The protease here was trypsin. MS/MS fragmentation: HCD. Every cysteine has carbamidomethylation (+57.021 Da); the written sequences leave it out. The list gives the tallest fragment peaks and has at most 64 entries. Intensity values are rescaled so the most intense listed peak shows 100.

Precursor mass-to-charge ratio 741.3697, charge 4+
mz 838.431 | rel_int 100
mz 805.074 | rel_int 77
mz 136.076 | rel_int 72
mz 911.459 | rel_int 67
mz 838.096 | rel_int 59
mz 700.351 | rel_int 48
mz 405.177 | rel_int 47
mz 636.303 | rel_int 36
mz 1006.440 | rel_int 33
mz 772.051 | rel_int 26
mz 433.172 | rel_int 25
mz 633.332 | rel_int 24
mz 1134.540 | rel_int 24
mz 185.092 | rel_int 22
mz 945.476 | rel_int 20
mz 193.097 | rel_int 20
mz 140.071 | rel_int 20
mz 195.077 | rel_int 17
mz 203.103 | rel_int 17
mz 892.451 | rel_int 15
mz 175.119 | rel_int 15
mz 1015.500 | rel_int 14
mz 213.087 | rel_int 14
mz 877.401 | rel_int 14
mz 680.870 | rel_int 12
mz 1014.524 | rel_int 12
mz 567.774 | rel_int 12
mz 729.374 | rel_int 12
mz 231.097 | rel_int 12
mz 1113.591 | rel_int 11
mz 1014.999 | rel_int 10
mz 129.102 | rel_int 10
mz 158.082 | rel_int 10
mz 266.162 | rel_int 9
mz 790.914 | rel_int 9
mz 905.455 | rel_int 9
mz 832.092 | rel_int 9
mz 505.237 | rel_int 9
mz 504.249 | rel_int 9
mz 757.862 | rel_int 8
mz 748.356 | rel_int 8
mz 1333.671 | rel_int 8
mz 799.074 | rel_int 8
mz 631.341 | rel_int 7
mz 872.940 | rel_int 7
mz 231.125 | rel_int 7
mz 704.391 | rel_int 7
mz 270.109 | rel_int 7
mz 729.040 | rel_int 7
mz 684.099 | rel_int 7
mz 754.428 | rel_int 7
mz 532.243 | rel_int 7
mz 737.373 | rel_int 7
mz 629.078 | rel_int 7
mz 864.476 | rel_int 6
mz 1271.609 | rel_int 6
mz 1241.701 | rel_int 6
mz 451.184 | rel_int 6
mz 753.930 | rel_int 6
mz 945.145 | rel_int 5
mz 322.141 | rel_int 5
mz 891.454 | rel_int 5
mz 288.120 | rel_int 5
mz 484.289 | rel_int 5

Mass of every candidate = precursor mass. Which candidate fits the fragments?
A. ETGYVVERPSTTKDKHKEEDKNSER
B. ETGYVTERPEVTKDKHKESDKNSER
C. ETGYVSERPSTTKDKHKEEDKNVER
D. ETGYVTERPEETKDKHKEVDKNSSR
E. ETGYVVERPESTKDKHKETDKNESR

ETGYVVERPSTTKDKHKEEDKNSER, choice A. Counting the matched b and y ions gives 23 for A, 12 for B, 9 for C, 10 for D and 15 for E.

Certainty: 0.99
Annotated peaks: 838.431 -> y21(3+)+i, 805.074 -> y20(3+), 136.076 -> Imm-Y, 911.459 -> y23(3+), 838.096 -> y21(3+), 700.351 -> y11(2+), 636.303 -> y10(2+), 1006.440 -> y8, 772.051 -> y19(3+), 433.172 -> b4-H2O, 633.332 -> y5, 1134.540 -> y9, 185.092 -> int PS, 203.103 -> a2, 892.451 -> y22(3+), 175.119 -> y1, 1015.500 -> y17(2+)+i, 213.087 -> b2-H2O, 877.401 -> y7, 567.774 -> y9(2+), 729.374 -> y18(3+)+i, 231.097 -> b2, 1014.999 -> y17(2+), 266.162 -> int KH, 505.237 -> y4, 757.862 -> y12(2+), 748.356 -> y6, 270.109 -> b3-H2O, 729.040 -> y18(3+), 532.243 -> b5-H2O, 1271.609 -> y10, 451.184 -> b4, 945.145 -> y24(3+), 322.141 -> int TGY, 288.120 -> b3, 484.289 -> int VVER